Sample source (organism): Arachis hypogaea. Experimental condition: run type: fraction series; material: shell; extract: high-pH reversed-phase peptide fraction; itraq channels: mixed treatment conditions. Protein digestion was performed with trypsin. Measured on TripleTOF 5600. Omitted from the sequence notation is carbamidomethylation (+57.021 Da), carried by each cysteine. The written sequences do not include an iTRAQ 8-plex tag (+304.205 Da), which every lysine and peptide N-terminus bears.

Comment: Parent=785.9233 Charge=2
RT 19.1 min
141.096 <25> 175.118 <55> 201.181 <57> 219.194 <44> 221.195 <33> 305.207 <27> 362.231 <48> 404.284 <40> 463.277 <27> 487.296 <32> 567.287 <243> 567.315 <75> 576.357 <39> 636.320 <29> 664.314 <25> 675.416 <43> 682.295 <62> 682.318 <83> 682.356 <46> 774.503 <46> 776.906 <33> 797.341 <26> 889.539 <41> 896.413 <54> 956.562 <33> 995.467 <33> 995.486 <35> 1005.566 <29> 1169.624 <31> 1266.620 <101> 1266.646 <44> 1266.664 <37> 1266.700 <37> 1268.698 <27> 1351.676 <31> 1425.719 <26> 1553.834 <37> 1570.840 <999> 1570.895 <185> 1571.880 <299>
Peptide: GTIVVDN[+0.9840]SSAFR [firm, 99%]
Modifications: deamidation on N7 | Formula: C61[13C]7H111N18[15N]O23 | Mass error: +1.0 ppm | Intensity explained: 55% | Bond coverage: 8 of 11 | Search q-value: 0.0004 | Observed mass: 1569.832 Da | Stretches of unproven order: S8-F11
What each peak is:
mz,ion
1570.840,precursor
567.287,y5
682.318,y6
175.118,y1
896.413,y8
362.231,b1
774.503,b5
889.539,b6
576.357,b3
995.486,y9
776.906,precursor-H2O++
463.277,b2
797.341,y7
664.314,y6-H2O